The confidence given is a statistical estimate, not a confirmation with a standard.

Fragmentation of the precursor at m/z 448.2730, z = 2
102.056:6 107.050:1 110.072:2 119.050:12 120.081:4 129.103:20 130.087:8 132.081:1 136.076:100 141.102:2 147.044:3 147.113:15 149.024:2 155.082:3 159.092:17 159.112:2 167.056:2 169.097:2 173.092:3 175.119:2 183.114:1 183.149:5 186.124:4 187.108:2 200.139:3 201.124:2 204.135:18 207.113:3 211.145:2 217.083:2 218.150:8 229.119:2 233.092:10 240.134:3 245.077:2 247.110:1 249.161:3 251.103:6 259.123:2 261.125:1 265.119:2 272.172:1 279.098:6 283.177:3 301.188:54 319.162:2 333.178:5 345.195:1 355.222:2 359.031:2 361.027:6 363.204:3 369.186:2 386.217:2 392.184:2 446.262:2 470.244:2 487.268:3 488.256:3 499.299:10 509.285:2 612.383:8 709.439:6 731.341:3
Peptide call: VSPLLNPR (0.90)
Modified residues: none
Formula: C40H70N12O11
Precursor mass error: +3.1 ppm
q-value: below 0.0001
Observed mass: 894.531 Da
Matched peaks: a2 = 159.112 | b2-H2O = 169.097 | y1 = 175.119 | b2 = 187.108 | y2 = 272.172 | y6(2+) = 355.222 | y3-NH3 = 369.186 | y3 = 386.217 | y4 = 499.299 | y5 = 612.383 | y6 = 709.439

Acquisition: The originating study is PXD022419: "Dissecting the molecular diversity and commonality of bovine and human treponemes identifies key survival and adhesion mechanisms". The sample: material: cell pellet. Peptides were generated by digestion with trypsin. Instrument used: Q Exactive.